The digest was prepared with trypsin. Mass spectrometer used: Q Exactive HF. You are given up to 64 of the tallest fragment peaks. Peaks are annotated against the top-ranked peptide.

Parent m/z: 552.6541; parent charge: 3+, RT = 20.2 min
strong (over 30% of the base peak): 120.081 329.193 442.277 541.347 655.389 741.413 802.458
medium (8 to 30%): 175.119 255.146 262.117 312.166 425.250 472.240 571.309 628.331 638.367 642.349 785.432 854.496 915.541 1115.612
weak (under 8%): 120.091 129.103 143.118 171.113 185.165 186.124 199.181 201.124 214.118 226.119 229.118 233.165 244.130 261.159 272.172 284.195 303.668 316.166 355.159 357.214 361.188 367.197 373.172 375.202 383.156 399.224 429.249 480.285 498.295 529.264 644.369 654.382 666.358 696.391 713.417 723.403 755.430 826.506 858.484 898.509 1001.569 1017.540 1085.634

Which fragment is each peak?
y(1) 175.119; y(2) 272.172; y(3) 329.193; y(4) 442.277; y(5) 541.347; y(6) 655.389; y(7) 802.458; y(8) 915.541; b(2) 244.130; b(3) 373.172; b(4) 472.240; b(5) 571.309; b(6) 628.331; b(7) 741.413; b(8) 854.496; b(9) 1001.569; b(10) 1115.612; y(2)-NH3 255.146; y(3)-NH3 312.166; y(4)-NH3 425.250; y(6)-NH3 638.367; y(7)-NH3 785.432; y(8)-NH3 898.509; b(2)-H2O 226.119; b(3)-H2O 355.159; b(7)-H2O 723.403; a(7) 713.417; a(8) 826.506; int(GL-CO) 143.118; int(GL) 171.113; int(NV-CO) 186.124; int(EV-CO) 201.124; int(NV) 214.118; int(EV) 229.118; int(LF-CO) 233.165; int(LF) 261.159; int(FN) 262.117; int(GLL) 284.195; int(KEV) 357.214; int(FNV) 361.188; int(LFN) 375.202; imm(F) 120.081

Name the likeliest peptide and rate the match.
DKEVVGLLFNVLGPR
How sure: secure

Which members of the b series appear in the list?
b2, b3, b4, b5, b6, b7, b8, b9 and b10.

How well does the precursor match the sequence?
The m/z should be 552.6542 in theory, so the error is -0.1 ppm.

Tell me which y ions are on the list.
y1, y2, y3, y4, y5, y6, y7 and y8.